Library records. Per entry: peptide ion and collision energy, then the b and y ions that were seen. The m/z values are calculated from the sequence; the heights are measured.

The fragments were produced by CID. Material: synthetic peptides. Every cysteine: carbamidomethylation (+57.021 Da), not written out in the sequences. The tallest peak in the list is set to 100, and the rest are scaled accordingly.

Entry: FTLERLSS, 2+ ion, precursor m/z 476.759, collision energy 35
193.08;6 y2
249.12;37 b2
306.17;1 y3
352.70;11 y6++
362.21;1 b3
380.72;3 b6++
403.22;3 y7++
424.24;40 b7++
462.27;13 y4
491.25;3 b4
591.31;28 y5
647.35;6 b5
704.39;100 y6
760.44;18 b6
805.44;8 y7
847.47;9 b7

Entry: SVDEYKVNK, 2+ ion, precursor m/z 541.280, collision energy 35
187.11;14 b2
244.66;8 y4++
261.16;9 y2
302.13;12 b3
326.19;2 y5++
360.22;10 y3
361.67;2 b6++
390.72;4 y6++
431.18;7 b4
448.23;96 y7++
488.32;13 y4
497.76;14 y8++
594.24;4 b5
651.38;34 y5
722.34;3 b6
780.43;21 y6
821.40;13 b7
895.45;100 y7
935.45;11 b8

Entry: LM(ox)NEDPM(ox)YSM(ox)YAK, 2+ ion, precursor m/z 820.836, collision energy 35
261.13;8 b2
375.17;4 b3
381.21;4 y3
504.21;16 b4
511.72;3 y8++
528.25;6 y4
615.28;22 y5
619.24;47 b5
690.78;6 y11++
764.29;10 y12++
778.34;11 y6
863.33;5 b7
925.38;2 y7
1022.43;100 y8
1026.39;12 b8
1113.42;3 b9
1137.46;45 y9
1260.46;3 b10
1266.50;8 y10
1380.54;36 y11
1423.52;3 b11
1494.56;5 b12

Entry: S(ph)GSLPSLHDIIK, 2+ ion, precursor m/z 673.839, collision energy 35
312.06;3 b3
461.77;5 y8++
488.31;1 y4
518.31;5 y9++
561.83;2 y10++
590.34;3 y11++
625.37;100 y5
922.54;16 y8
1035.62;1 y9
1200.57;1 b11

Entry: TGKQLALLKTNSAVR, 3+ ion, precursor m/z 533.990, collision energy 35
175.12;5 y1
274.19;3 y2
287.17;6 b3
300.18;1 b6++
324.18;3 y6++
345.22;5 y3
356.72;2 b7++
388.22;28 y7++
413.26;3 b8++
415.23;13 b4
432.26;18 y4
444.77;22 y8++
477.31;7 b9++
501.31;13 y9++
536.83;4 y10++
546.30;33 y5
584.86;11 b11++
593.37;34 y11++
599.35;13 b6
647.35;100 y6
657.40;49 y12++
663.89;2 b13++
712.44;30 b7
713.42;18 b14++
721.45;11 y13++
749.96;9 y14++
775.44;33 y7
825.52;42 b8
888.53;8 y8
953.61;5 b9
1001.61;3 y9
1072.65;1 y10

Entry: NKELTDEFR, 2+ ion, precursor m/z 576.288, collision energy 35
175.12;3 y1
243.15;2 b2
322.19;34 y2
334.16;2 y5++
351.18;1 b6++
372.19;21 b3
390.70;1 y6++
415.70;1 b7++
451.23;22 y3
455.22;1 y7++
485.27;25 b4
489.23;3 b8++
519.27;100 y8++
566.26;47 y4
586.32;3 b5
667.30;42 y5
701.35;16 b6
780.39;79 y6
830.39;17 b7
909.43;8 y7
977.46;5 b8
1037.53;1 y8

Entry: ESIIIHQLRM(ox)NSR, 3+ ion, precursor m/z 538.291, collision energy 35
396.71;18 y6++
460.74;24 y7++
529.27;47 y8++
585.81;100 y9++
642.35;47 y10++
698.90;29 y11++